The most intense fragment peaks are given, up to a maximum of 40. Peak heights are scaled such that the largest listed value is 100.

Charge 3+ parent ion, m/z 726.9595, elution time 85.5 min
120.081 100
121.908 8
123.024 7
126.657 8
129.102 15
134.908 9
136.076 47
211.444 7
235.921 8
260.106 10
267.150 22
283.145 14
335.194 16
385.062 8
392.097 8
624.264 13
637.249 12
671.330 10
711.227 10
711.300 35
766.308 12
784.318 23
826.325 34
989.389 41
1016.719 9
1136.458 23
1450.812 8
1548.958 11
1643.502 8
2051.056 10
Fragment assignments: imm F at 120.08; imm Y at 136.08; y8+ at 989.39; y6+ at 711.30; y7+ at 826.33; y9+ at 1136.46; b7+ at 784.32; a2+ at 267.15; y3+ at 335.19; y1-H2O+ at 129.10; y5+ at 624.26; b7-H2O+ at 766.31; MQ internal at 260.11
Assignment: FFDSDTAMQFYDSC[Carbamidomethyl]ETSK
Confidence in the match: fairly high, 90%
Runners-up: -
Theoretical neutral mass: 2177.8558 Da | Precursor mass error: +0.4 ppm | Stretches of unproven order: F1-A7, M8-Q9, C14-E15, T16-K18

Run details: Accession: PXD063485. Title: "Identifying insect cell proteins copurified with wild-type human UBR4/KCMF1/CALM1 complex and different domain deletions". The analysed material came from Trichoplusia ni. Sample conditions: strain: High Five cells; material: purified recombinant human UBR4/KCMF1/CALM1 complex with copurified insect proteins; extract: HisTrap affinity and size-exclusion purification. The digest was prepared with trypsin. Acquisition: HCD on Orbitrap Exploris 480.